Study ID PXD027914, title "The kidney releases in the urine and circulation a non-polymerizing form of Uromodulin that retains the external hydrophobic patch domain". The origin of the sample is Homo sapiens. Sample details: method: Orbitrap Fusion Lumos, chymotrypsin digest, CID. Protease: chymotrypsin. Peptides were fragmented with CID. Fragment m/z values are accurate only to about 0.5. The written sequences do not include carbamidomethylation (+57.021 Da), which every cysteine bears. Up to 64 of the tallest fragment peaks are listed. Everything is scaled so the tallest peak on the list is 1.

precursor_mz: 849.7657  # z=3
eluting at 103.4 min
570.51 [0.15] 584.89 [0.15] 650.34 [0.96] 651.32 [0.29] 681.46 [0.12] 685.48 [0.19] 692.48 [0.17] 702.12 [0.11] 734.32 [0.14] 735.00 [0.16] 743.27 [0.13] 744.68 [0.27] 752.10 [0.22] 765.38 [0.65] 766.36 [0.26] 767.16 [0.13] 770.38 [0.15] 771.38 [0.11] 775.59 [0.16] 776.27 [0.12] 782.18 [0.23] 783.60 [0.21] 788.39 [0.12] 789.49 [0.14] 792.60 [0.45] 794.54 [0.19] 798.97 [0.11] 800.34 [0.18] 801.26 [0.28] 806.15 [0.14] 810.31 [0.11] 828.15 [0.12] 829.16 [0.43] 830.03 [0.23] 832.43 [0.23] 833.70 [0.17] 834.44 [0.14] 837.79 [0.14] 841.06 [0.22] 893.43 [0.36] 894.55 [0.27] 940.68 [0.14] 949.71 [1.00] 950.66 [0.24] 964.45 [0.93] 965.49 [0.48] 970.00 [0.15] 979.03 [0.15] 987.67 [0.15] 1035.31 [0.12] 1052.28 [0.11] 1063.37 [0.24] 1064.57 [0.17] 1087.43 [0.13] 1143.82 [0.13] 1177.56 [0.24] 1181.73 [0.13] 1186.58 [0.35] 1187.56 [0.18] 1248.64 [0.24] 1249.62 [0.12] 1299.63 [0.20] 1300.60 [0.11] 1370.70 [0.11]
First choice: SVEEEQRAGTVIANVAKDAREAGF (secure, 99%)
Modifications: none
Theoretical neutral mass: 2546.2725 Da
Explained intensity: 52%
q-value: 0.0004
Organism: Homo sapiens
Measured neutral mass: 2546.275 Da
Fragment matches:
650.34,y6
651.32,y6 M+1
681.46,y13++
765.38,y7
766.36,y7 M+1
792.60,b15++
828.15,b16++
893.43,y8
894.55,y8 M+1
949.71,b18++
964.45,y9
965.49,y9 M+1
987.67,y19++
1052.28,y20++
1087.43,b10
1177.56,y11
1186.58,b11
1187.56,b11 M+1
1248.64,y12
1249.62,y12 M+1
1299.63,b12
1300.60,b12 M+1
1370.70,b13